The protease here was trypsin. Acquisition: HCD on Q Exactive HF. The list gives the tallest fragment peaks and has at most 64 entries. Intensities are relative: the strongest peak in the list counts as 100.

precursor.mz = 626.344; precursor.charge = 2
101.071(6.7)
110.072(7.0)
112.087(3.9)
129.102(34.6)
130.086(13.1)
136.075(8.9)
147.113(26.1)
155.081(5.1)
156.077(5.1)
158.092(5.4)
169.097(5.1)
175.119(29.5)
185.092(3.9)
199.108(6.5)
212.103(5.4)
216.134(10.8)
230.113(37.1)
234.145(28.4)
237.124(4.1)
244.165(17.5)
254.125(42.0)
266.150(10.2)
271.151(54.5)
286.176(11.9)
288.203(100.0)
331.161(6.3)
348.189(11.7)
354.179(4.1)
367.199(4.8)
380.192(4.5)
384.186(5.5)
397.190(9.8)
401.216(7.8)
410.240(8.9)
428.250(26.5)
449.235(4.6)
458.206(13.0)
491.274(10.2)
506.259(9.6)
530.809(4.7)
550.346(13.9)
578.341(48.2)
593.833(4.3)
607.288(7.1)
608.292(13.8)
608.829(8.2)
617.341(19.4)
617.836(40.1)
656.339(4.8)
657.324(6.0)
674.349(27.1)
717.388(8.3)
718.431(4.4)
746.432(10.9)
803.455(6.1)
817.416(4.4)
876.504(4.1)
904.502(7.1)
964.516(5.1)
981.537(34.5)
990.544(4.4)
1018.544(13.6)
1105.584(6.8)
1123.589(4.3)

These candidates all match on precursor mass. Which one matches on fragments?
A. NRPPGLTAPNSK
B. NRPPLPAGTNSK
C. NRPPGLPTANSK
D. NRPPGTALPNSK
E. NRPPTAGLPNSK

B
Matches (b and y ions) = 9 for A, 15 for B, 9 for C, 9 for D and 9 for E.

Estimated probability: 0.99
Fragment matches: 147.113 is y1, 234.145 is y2, 348.189 is y3, 449.235 is y4, 506.259 is y5, 674.349 is y7, 981.537 is y10, 491.274 is y10²⁺, 271.151 is b2, 578.341 is b5, 746.432 is b7, 803.455 is b8, 904.502 is b9, 1018.544 is b10, 1105.584 is b11, 129.102 is y1-H2O, 130.086 is y1-NH3, 216.134 is y2-H2O, 331.161 is y3-NH3, 656.339 is y7-H2O, 657.324 is y7-NH3, 964.516 is y10-NH3, 254.125 is b2-NH3, 550.346 is a5, 876.504 is a9, 990.544 is a10, 617.341 is p-H2O²⁺, 617.836 is p-NH3²⁺, 169.097 is internal PA, 212.103 is internal AGT-H2O, 230.113 is internal AGT, 112.087 is R-NH3 immonium